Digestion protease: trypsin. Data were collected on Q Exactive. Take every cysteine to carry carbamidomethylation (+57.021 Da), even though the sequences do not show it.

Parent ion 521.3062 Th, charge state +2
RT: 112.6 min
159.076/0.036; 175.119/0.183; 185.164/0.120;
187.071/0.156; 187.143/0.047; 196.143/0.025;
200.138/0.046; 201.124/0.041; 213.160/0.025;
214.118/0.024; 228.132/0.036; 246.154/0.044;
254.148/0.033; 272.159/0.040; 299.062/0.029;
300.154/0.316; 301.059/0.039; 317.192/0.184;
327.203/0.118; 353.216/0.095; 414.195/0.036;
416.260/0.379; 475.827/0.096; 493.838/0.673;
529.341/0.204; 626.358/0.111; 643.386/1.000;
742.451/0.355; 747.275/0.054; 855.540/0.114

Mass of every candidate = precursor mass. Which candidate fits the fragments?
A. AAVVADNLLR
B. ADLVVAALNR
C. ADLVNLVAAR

The answer is ADLVNLVAAR, option C.

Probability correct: 99%
Ions assigned:
175.12  y1
246.15  y2
317.19  y3
416.26  y4
529.34  y5
643.39  y6
742.45  y7
855.54  y8
187.07  b2
300.15  b3
626.36  b6
159.08  a2
272.16  a3
185.16  internal LV-CO
200.14  internal NL-CO
213.16  internal LV
214.12  internal VN
228.13  internal NL
327.20  internal LVN